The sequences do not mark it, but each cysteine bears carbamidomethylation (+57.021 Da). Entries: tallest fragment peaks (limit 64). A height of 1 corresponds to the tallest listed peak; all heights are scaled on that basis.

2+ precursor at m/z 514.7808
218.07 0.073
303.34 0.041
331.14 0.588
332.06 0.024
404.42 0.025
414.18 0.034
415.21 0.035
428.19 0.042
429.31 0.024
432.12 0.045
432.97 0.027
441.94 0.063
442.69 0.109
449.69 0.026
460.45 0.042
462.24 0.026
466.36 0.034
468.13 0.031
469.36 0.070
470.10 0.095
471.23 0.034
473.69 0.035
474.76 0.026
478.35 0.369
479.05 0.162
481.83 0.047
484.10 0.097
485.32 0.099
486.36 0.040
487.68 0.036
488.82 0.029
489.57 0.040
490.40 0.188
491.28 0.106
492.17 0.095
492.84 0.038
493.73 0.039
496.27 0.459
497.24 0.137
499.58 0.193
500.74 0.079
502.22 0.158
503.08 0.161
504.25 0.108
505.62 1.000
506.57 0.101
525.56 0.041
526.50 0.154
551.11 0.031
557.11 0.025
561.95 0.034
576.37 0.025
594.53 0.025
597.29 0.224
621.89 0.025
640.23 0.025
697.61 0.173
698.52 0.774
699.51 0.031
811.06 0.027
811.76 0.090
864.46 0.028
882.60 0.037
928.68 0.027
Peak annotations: 526.50 y4 | 597.29 y5 +A | 698.52 y6 +T | 218.07 b2 +CG | 331.14 b3 +I | 432.12 b4 +T | 503.08 b5 +A | 414.18 b4-H2O | 485.32 b5-H2O | 505.62 p-H2O++ | 486.36 b5-H2O M+1 | 699.51 y6 M+1
Matches:
1. CGITAPYLK[+6.0201]: 99%
Modifications: a heavy SILAC label on K9; Molecular formula: C40[13C]6H75N11O13S; Calculated monoisotopic mass: 1027.5468 Da; Precursor mass error: +0.3 ppm; Neutral mass: 1027.547 Da

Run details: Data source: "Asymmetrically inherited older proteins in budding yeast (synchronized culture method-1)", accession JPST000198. The origin of the sample is Saccharomyces cerevisiae. Sample conditions: material: daughter cells; treatment: alpha-factor synchronization; time: one cell cycle after G1 release; fraction: fraction 20. Digestion of the proteins employed trypsin. Instrument: LTQ Orbitrap. Low-resolution MS/MS; allow 0.5 m/z on fragment masses.